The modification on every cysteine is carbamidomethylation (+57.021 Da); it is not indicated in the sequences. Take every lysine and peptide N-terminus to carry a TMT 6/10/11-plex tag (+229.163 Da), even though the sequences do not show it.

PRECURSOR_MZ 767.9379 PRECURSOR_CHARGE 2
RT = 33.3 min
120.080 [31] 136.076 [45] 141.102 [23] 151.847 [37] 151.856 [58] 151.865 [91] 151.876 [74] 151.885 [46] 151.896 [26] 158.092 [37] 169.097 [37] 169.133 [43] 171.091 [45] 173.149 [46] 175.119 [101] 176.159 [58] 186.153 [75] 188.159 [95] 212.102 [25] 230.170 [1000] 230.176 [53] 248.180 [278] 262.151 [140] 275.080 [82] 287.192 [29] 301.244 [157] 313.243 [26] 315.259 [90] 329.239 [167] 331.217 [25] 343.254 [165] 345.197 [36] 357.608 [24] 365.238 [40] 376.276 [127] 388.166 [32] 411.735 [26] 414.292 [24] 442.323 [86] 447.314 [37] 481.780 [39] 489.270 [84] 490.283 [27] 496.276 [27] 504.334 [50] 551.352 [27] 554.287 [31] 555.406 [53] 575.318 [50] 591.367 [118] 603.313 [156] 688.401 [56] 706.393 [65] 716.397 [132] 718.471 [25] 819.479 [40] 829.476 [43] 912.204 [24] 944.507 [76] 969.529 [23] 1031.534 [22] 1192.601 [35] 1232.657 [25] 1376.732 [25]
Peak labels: 376.276 is y1 +K; 447.314 is y2 +A; 504.334 is y3 +G; 591.367 is y4 +S; 706.393 is y5 +D; 819.479 is y6 +I; 329.239 is b1 +V; 489.270 is b2 +C; 603.313 is b3 +N; 716.397 is b4 +L; 829.476 is b5 +I; 944.507 is b6 +D; 1031.534 is b7 +S; 301.244 is a1; 575.318 is a3; 688.401 is a4; 388.166 is int. CNL; 230.170 is cleaved tag
Peptide matches:
1. VCNLIDSGAK: 0.99
PTMs: only the fixed ones
Molecular formula: C60[13C]8H117N15[15N]2O20S
Monoisotopic mass: 1533.8591 Da
Precursor error: +1.4 ppm
Explained intensity: 49%
Source protein: Methylmalonate-semialdehyde/malonate-semialdehyde dehydrogenase [acylating], mitochondrial (Aldh6a1, Q02253)
Taxon: Rattus norvegicus
Observed mass: 1533.861 Da

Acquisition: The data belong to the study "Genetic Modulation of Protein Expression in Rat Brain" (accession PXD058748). The analysed material came from Rattus norvegicus. Recorded for this sample: material: whole brain. Proteolytic enzyme: trypsin. Spectra were recorded on Orbitrap Fusion using HCD fragmentation.